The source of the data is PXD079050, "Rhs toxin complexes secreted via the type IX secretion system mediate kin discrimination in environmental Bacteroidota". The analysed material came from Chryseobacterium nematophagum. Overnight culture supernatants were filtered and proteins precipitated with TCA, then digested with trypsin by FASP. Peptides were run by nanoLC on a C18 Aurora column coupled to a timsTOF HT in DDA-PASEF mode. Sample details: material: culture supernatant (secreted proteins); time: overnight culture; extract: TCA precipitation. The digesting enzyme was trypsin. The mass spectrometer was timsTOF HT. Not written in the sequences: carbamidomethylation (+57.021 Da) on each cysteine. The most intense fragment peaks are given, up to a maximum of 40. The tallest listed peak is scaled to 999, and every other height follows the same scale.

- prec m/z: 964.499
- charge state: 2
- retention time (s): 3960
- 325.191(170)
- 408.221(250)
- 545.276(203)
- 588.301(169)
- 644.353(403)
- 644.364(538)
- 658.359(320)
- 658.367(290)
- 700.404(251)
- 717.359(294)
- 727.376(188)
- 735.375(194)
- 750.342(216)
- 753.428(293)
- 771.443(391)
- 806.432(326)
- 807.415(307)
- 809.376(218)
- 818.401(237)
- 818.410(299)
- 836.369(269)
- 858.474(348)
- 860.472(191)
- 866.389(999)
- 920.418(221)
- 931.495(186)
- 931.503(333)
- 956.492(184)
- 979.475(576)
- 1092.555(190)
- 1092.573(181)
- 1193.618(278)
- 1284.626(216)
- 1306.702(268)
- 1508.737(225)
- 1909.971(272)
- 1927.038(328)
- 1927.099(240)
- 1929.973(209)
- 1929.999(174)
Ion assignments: 809.376 is y7+ | 866.389 is y8+ +G | 979.475 is y9+ +L | 1092.555 is y10+ +I | 1193.618 is y11+ +T | 1306.702 is y12+ +L | 735.375 is b6+ | 588.301 is y11-H2O++ | 717.359 is b6-H2O+ | 818.410 is b7-H2O+ | 931.495 is b8-H2O+
Rank 1: FLTEMLTILGSDDITMK
Reliability: very likely, 90%
Modifications: none | Elemental formula: C85H142N18O28S2 | Explained intensity: 32% | Bonds covered: 6 of 16 | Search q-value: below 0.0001 | Species: Chryseobacterium nematophagum | Measured neutral mass: 1926.983 Da